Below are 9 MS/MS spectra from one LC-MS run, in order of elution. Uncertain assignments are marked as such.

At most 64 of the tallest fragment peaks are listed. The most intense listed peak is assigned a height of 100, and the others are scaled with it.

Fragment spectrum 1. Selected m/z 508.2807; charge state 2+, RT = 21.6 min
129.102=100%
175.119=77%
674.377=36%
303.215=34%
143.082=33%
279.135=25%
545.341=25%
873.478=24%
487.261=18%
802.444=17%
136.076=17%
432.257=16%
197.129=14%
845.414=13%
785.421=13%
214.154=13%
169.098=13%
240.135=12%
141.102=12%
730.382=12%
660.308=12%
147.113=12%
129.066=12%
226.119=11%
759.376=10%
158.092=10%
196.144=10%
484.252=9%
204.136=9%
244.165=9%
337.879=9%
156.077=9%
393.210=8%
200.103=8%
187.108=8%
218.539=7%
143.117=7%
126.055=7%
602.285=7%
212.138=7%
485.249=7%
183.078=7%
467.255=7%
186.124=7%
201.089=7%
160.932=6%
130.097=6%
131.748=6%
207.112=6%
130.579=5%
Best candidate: AAAQEIEKR
How sure: 0.99
Mass error: +1.0 ppm
Bonds covered: 7 of 8
Observed mass: 1014.547 Da
Peaks accounted for:
mz,ion
175.119,y(1)
674.377,y(5)
303.215,y(2)
143.082,b(2)
545.341,y(4)
873.478,y(7)
802.444,y(6)
432.257,y(3)
785.421,y(6)-NH3
158.092,y(1)-NH3
393.210,y(6)-NH3^2+
186.124,a(3)

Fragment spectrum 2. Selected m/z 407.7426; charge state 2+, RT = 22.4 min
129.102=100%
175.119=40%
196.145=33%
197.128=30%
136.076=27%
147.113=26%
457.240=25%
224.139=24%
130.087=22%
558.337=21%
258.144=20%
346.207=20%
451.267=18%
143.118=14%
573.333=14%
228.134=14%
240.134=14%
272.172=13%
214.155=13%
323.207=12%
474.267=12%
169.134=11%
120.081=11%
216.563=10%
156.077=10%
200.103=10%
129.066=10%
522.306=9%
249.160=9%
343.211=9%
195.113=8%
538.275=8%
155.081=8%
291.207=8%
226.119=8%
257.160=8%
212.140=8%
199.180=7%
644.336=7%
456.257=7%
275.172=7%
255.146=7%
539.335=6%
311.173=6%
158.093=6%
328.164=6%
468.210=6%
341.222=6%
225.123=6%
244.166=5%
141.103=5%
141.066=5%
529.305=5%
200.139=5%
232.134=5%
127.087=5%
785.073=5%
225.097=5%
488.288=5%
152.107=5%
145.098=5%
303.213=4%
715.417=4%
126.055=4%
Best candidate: QLVQAQK
How sure: 0.95
Mass error: -0.3 ppm
Bonds covered: 5 of 6
Observed mass: 813.471 Da
Peaks accounted for:
mz,ion
129.102,y(1)-H2O
147.113,y(1)
457.240,y(4)-NH3
224.139,b(2)-H2O
130.087,y(1)-NH3
258.144,y(2)-NH3
346.207,y(3)
451.267,b(4)-H2O
573.333,y(5)
214.155,a(2)
323.207,b(3)-H2O
474.267,y(4)
522.306,b(5)-H2O
257.160,y(2)-H2O
456.257,y(4)-H2O
275.172,y(2)
328.164,internal QAQ
341.222,b(3)
225.123,b(2)-NH3

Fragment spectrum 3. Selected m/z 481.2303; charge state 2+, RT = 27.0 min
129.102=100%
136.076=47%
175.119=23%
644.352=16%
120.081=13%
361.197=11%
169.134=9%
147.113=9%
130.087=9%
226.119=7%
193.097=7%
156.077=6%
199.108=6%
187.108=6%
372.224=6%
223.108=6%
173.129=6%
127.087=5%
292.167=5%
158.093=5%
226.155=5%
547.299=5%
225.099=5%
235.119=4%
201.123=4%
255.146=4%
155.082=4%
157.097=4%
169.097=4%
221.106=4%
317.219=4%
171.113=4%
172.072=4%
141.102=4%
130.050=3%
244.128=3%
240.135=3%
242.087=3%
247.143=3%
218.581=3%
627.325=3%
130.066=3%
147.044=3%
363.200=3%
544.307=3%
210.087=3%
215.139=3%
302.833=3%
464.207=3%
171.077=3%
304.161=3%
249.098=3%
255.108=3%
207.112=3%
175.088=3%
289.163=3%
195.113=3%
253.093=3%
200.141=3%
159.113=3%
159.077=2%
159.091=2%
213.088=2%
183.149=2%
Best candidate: none found
Observed mass: 960.446 Da

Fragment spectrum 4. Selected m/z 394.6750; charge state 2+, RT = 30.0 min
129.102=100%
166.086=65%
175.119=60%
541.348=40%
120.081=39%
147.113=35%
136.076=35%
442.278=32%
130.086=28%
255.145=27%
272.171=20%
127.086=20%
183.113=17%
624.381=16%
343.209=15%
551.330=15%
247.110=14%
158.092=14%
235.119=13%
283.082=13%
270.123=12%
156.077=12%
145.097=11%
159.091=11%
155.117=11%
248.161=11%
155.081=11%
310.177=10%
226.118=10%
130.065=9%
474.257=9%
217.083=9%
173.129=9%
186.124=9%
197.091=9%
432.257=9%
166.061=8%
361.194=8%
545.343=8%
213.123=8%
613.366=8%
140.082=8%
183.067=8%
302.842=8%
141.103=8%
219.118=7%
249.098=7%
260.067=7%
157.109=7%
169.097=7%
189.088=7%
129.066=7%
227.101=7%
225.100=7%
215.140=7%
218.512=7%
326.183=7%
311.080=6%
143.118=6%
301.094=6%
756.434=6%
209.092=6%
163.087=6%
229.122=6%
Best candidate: no peptide assigned
Observed mass: 787.335 Da

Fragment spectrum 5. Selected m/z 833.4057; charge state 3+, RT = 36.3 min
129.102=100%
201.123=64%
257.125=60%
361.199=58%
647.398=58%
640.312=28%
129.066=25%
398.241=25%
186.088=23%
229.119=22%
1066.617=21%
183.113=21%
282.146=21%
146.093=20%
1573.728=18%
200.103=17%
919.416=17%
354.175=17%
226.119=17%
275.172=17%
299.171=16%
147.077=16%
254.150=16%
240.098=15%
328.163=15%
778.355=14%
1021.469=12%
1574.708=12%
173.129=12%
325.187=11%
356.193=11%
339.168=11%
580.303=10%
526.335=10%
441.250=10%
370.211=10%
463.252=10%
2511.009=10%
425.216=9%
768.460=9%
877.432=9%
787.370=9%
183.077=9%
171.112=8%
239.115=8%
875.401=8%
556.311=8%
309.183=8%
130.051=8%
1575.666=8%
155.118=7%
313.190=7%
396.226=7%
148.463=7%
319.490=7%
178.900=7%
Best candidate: unidentified
Observed mass: 2497.195 Da

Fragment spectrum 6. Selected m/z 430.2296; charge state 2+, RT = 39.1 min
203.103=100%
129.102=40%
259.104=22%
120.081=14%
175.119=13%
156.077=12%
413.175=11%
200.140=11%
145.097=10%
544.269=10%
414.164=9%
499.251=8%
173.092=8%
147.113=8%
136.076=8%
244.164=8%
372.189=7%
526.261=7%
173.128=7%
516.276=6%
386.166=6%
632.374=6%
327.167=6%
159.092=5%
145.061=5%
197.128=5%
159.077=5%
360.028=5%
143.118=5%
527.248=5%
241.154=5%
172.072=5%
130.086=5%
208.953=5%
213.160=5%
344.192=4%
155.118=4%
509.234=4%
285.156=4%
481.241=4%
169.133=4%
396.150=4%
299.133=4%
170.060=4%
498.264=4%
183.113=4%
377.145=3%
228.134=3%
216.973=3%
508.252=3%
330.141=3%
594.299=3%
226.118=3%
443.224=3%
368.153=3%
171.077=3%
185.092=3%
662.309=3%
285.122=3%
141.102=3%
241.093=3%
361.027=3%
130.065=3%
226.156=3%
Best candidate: unknown
Observed mass: 858.445 Da

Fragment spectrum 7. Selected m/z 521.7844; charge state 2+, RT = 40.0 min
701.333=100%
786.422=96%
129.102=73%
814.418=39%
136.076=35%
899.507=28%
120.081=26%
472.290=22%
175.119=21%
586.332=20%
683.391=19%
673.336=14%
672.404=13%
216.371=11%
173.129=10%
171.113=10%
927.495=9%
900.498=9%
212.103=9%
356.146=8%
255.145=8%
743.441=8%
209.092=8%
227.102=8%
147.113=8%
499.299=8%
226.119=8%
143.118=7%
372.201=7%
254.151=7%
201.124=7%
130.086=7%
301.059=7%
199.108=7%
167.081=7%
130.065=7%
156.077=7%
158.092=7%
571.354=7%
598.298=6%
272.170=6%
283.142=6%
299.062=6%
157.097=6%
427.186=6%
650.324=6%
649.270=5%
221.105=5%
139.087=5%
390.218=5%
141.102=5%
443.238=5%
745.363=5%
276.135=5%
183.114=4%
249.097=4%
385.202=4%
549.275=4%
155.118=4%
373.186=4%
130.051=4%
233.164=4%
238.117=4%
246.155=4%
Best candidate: no reliable match
Observed mass: 1041.554 Da

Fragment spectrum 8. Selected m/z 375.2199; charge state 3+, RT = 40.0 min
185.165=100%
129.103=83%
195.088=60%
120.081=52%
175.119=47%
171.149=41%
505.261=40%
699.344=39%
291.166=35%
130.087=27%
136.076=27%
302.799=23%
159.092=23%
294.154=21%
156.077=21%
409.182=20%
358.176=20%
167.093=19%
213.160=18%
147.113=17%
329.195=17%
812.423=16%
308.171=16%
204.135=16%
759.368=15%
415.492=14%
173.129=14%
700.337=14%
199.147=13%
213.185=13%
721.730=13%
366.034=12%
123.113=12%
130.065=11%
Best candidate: no reliable match
Observed mass: 1122.638 Da

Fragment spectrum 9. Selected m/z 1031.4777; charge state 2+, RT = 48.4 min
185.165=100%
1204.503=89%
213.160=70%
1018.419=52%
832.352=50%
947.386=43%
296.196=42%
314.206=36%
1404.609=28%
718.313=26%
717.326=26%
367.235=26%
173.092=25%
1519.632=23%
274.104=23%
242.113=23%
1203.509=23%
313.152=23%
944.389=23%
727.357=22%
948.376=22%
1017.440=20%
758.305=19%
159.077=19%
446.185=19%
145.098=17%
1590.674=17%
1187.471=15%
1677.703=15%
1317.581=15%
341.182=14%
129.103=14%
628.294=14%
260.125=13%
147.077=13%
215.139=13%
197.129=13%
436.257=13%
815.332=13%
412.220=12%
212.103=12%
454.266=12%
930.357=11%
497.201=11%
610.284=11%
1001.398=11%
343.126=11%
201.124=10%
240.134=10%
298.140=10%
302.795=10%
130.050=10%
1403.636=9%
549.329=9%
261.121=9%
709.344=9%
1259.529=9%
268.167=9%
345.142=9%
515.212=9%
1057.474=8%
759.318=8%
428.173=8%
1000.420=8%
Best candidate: unknown
Observed mass: 2060.941 Da

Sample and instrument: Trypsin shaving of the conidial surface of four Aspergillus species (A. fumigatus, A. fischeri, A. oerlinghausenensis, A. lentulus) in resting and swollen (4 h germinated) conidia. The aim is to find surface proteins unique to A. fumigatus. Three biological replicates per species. Conditions of this sample: material: conidial surface peptides (trypsin shaving); medium: potato dextrose agar. Digested with trypsin. Measurements were performed with Q Exactive HF as the instrument.